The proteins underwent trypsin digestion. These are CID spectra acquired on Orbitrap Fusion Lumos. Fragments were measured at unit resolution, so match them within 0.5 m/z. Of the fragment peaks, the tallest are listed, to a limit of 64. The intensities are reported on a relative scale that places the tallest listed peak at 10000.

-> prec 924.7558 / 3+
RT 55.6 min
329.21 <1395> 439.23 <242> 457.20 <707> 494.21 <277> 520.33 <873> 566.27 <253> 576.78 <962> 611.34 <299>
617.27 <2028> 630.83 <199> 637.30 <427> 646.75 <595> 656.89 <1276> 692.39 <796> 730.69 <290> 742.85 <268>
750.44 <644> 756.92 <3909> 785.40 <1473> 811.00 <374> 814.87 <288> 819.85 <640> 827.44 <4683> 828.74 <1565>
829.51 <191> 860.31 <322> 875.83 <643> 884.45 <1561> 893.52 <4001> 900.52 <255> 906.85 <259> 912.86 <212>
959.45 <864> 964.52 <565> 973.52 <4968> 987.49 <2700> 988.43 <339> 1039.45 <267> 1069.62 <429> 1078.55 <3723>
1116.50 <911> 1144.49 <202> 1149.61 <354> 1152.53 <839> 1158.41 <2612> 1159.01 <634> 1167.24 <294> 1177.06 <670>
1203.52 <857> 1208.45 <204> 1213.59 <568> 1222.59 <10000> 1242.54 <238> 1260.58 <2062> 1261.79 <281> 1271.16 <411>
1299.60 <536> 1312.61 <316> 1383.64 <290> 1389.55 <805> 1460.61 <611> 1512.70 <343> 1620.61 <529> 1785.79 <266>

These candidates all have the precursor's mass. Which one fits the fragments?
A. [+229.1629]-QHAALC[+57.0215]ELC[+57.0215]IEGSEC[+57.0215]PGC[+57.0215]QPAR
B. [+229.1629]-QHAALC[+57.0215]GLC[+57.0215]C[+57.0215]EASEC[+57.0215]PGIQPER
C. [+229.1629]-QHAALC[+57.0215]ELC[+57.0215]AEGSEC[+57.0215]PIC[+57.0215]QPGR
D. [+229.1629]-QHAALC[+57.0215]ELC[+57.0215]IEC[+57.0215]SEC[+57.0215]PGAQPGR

C
How many b and y ions match? 17 for A, 6 for B, 39 for C and 20 for D.

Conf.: 90%
Could also be: [+229.1629]-HQAALC[+57.0215]ELC[+57.0215]AEGSEC[+57.0215]PIC[+57.0215]QPGR: 5%
Ion assignments under the best match:
mz,ion
329.21,y3
457.20,y4
617.27,y5
827.44,y7
987.49,y8
494.21,y8++
1116.50,y9
1203.52,y10
1260.58,y11
1389.55,y12
1460.61,y13
1620.61,y14
811.00,y14++
566.27,b3
637.30,b4
750.44,b5
1039.45,b7
520.33,b7++
1152.53,b8
576.78,b8++
1312.61,b9
656.89,b9++
1383.64,b10
692.39,b10++
1512.70,b11
756.92,b11++
785.40,b12++
828.74,b13++
1785.79,b14
893.52,b14++
973.52,b15++
1078.55,b17++
1158.41,b18++
1222.59,b19++
1271.16,b20++
1299.60,b21++
439.23,y4-H2O
1242.54,y11-H2O
819.85,b13-H2O++
884.45,b14-H2O++
964.52,b15-H2O++
1069.62,b17-H2O++
1149.61,b18-H2O++
1213.59,b19-H2O++
988.43,y8 iso1